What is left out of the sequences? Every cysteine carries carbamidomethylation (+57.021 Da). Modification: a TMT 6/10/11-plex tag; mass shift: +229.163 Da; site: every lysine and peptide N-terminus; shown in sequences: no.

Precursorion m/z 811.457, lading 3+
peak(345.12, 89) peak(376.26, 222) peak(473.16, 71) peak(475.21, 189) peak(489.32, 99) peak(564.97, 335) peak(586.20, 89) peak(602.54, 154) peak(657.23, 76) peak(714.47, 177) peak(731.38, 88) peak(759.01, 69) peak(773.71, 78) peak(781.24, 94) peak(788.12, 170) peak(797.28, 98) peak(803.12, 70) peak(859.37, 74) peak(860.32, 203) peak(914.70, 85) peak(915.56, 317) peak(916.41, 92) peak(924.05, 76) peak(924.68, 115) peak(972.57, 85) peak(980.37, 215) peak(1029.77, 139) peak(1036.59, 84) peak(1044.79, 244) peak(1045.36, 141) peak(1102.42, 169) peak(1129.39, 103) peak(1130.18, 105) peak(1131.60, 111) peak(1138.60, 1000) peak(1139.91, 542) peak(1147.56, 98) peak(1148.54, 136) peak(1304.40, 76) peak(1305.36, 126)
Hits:
* DQLQLSCTELRQELLK (prob. 0.99)
PTMs: only the fixed ones
Chemical formula: C99[13C]8H184N26[15N]2O33S
Calculated monoisotopic mass: 2431.3510 Da
Matched intensity: 32%
Organism: Mus musculus
Neutral mass: 2431.349 Da
Order not shown by the fragments: L5-S6, C7-E9, L10-R11
Labelled peaks:
* 564.97 = y7++
* 1044.79 = y15++
* 376.26 = y1
* 860.32 = y12++
* 714.47 = b4
* 602.54 = y3
* 489.32 = y2
* 345.12 = b1
* 586.20 = b3
* 731.38 = y4
* 972.57 = b14++
* 914.70 = b6
* 924.05 = y13++
* 859.37 = y5
* 473.16 = b2

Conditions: Organism of origin: Mus musculus. Experimental condition: strain: C57BL/6J background; material: hippocampus; time: postnatal day 20; extract: total proteome (phospho-enrichment flow-through), high-pH reversed-phase fraction; tmt mix: 5 control and 5 Ndr1/2 double knockout hippocampi; fraction: high-pH fraction 4. Proteins were subjected to digestion with trypsin. Acquisition: CID on Orbitrap Eclipse. MS2 resolution: low (0.5 m/z tolerance).